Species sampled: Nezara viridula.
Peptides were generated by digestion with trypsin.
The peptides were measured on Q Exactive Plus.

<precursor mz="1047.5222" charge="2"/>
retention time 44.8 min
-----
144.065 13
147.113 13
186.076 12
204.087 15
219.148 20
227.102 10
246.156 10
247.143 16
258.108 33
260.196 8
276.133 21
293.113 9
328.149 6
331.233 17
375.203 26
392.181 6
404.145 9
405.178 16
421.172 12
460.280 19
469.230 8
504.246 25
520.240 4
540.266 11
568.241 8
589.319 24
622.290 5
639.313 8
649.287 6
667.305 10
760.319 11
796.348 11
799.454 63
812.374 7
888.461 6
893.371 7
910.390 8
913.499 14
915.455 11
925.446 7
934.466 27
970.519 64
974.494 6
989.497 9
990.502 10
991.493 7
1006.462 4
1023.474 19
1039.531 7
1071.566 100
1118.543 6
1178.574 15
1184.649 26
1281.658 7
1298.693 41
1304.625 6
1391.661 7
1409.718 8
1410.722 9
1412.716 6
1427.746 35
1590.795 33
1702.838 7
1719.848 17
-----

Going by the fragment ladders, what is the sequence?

With a charge of 2+, the precursor at m/z 1047.5222 amounts to 2093.030 Da as a neutral molecule.

Beginning at water plus a proton (19.018), read the y ions from the C-terminus:
y1 147.113: +128.095 = K
y2 260.196: +113.083 = L/I
y3 331.233: +71.037 = A
y4 460.280: +129.047 = E
y5 589.319: +129.039 = E
y7 799.454: +210.135 = a mass that would fit L/I + P
y8 913.499: +114.045 = N
y9 970.519: +57.020 = G
y10 1071.566: +101.047 = T
y11 1184.649: +113.083 = L/I
y12 1298.693: +114.044 = N
y13 1427.746: +129.053 = E
y14 1590.795: +163.049 = Y
y15 1719.848: +129.053 = E
Gap between the last y ion and the whole peptide (MH+): 374.19 = a gap of unknown composition

With a proton (1.007) as the starting point, the b ladder from the N-terminus reads:
b2 247.143: +246.136 = a mass that would fit F + V
b3 375.203: +128.060 = Q
b4 504.246: +129.043 = E
b5 667.305: +163.059 = Y
b6 796.348: +129.043 = E
b7 910.390: +114.042 = N
b8 1023.474: +113.084 = L/I

Together the steps give [246.136 Da]QEYENLTGN[210.135 Da]EEALK, with each open stretch written as its mass. Mass does not tell L from I, so L stands for either.

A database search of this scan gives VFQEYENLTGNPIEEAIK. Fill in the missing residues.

Gap 246.136 -> VF (246.137)
Gap 210.135 -> PI (210.137)
Calculated mass 2093.032 Da; observed 2093.030 Da.

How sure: 0.99
Fragment assignments:
m/z 147.11: y1
m/z 219.15: a2
m/z 247.14: b2
m/z 258.11: internal QE
m/z 260.20: y2
m/z 276.13: internal FQ
m/z 293.11: internal EY
m/z 331.23: y3
m/z 375.20: b3
m/z 405.18: internal FQE
m/z 421.17: internal QEY
m/z 460.28: y4
m/z 469.23: internal PIEE
m/z 504.25: b4
m/z 520.24: internal YENL
m/z 540.27: internal PIEEA
m/z 568.24: internal FQEY
m/z 589.32: y5
m/z 639.31: a5
m/z 667.31: b5
m/z 796.35: b6
m/z 799.45: y7
m/z 893.37: b7-NH3
m/z 910.39: b7
m/z 913.50: y8
m/z 915.46: y16-H2O 2+
m/z 970.52: y9
m/z 1006.46: b8-NH3
m/z 1023.47: b8
m/z 1071.57: y10
m/z 1184.65: y11
m/z 1281.66: y12-NH3
m/z 1298.69: y12
m/z 1409.72: y13-H2O
m/z 1410.72: y13-NH3
m/z 1427.75: y13
m/z 1590.80: y14
m/z 1719.85: y15